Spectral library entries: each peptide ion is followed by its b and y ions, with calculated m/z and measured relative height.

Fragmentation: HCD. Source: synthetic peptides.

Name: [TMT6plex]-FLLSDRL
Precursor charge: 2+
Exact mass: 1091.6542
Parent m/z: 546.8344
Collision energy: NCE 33
288.203 / 1000 "y2"
377.239 / 333 "b1"
481.287 / 667 "b6++"
690.439 / 167 "b4"
716.430 / 333 "y6"
805.466 / 1000 "b5"

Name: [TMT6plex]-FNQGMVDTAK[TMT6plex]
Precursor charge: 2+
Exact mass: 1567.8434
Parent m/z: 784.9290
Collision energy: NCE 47
376.276 / 610 "y1"
377.239 / 1000 "b1"
447.313 / 340 "y2"
491.282 / 830 "b2"
548.361 / 410 "y3"
619.340 / 500 "b3"
663.387 / 120 "y4"
676.362 / 810 "b4"
807.402 / 270 "b5"
906.471 / 90 "b6"
950.518 / 30 "y7"
1021.497 / 130 "b7"

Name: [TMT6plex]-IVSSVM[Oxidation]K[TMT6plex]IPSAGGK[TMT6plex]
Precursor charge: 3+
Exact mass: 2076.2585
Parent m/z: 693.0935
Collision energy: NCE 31
343.254 / 187 "b1"
373.224 / 40 "y6++"
376.276 / 40 "y1"
433.297 / 27 "y2"
442.323 / 93 "b2"
490.319 / 93 "y3"
529.355 / 40 "b3"
561.356 / 80 "y4"
608.395 / 67 "y8++"
610.378 / 253 "b7++"
616.387 / 27 "b4"
648.388 / 53 "y5"
666.920 / 894 "b8++"
681.913 / 27 "y9++"
715.455 / 40 "b5"
731.447 / 40 "y10++"
745.441 / 1000 "y6"
758.962 / 40 "b10++"
774.963 / 40 "y11++"
794.481 / 40 "b11++"
818.479 / 107 "y12++"
858.525 / 67 "y7"
868.013 / 187 "y13++"
1332.833 / 13 "b8"

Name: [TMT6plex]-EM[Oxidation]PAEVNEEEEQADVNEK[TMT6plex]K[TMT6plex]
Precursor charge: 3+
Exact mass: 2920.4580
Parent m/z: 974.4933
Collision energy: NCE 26
359.213 / 10 "b1"
367.270 / 20 "y2++"
376.276 / 10 "y1"
488.813 / 10 "y4++"
506.248 / 30 "b2"
538.347 / 110 "y5++"
631.379 / 10 "y7++"
695.409 / 20 "y8++"
759.930 / 20 "y9++"
824.451 / 20 "y10++"
888.973 / 10 "y11++"
902.449 / 10 "b6"
953.494 / 1000 "y12++"
976.619 / 20 "y4"
1060.050 / 10 "y14++"
1208.616 / 20 "y17++"
1282.134 / 10 "y18++"

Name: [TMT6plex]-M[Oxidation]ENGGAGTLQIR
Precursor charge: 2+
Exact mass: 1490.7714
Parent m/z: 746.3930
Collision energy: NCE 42
175.119 / 1000 "y1"
288.203 / 143 "y2"
377.206 / 61 "b1"
416.262 / 61 "y3"
529.346 / 163 "y4"
620.291 / 20 "b3"
630.393 / 41 "y5"
677.313 / 20 "b4"
687.415 / 102 "y6"
734.334 / 61 "b5"
758.452 / 82 "y7"
805.371 / 61 "b6"
815.473 / 102 "y8"
862.393 / 41 "b7"
872.495 / 286 "y9"
963.440 / 41 "b8"
986.538 / 347 "y10"
1076.524 / 20 "b9"
1115.580 / 265 "y11"

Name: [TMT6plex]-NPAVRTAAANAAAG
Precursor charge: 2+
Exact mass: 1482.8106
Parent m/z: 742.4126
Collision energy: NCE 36
147.076 / 90 "y2"
218.114 / 40 "y3"
289.151 / 20 "y4"
344.213 / 590 "b1"
441.266 / 20 "b2"
470.282 / 30 "b7++"
505.801 / 50 "b8++"
512.303 / 60 "b3"
541.319 / 80 "b9++"
598.341 / 710 "b10++"
611.371 / 90 "b4"
633.859 / 840 "b11++"
669.378 / 1000 "b12++"
704.897 / 390 "b13++"
873.454 / 40 "y10"
939.557 / 20 "b7"
972.522 / 30 "y11"
1010.594 / 30 "b8"
1043.559 / 30 "y12"
1140.612 / 480 "y13"
1195.674 / 50 "b10"
1266.712 / 30 "b11"
1337.749 / 30 "b12"

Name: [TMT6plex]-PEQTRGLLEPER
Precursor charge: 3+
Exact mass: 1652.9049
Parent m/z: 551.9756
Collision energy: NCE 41
175.119 / 1000 "y1"
304.162 / 40 "y2"
401.214 / 980 "y3"
421.240 / 110 "b5++"
449.751 / 70 "b6++"
456.266 / 310 "b2"
485.277 / 30 "y8++"
506.293 / 260 "b7++"
530.257 / 180 "y4"
535.801 / 70 "y9++"
562.835 / 360 "b8++"
584.324 / 230 "b3"
599.831 / 100 "y10++"
627.356 / 740 "b9++"
643.341 / 360 "y5"
664.352 / 80 "y11++"
675.883 / 60 "b10++"
685.372 / 150 "b4"
740.404 / 370 "b11++"
756.425 / 120 "y6"
813.446 / 550 "y7"
969.548 / 40 "y8"
1070.595 / 70 "y9"

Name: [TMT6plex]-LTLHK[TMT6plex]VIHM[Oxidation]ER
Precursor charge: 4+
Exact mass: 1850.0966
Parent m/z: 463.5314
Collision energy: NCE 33
175.119 / 120 "y1"
294.632 / 80 "y4++"
304.162 / 30 "y2"
343.254 / 50 "b1"
347.726 / 440 "b4++"
351.239 / 1000 "b5+++"
384.262 / 610 "b6+++"
400.708 / 30 "y6++"
421.957 / 150 "b7+++"
432.247 / 40 "y8+++"
444.302 / 180 "b2"
451.197 / 70 "y3"
467.643 / 70 "b8+++"
503.624 / 10 "y10+++"
526.355 / 230 "b5++"
557.386 / 450 "b3"
559.669 / 20 "b10+++"
575.889 / 210 "b6++"
579.337 / 130 "y7++"
588.256 / 240 "y4"
632.431 / 200 "b7++"
647.866 / 30 "y8++"
701.340 / 80 "y5"
800.408 / 50 "y6"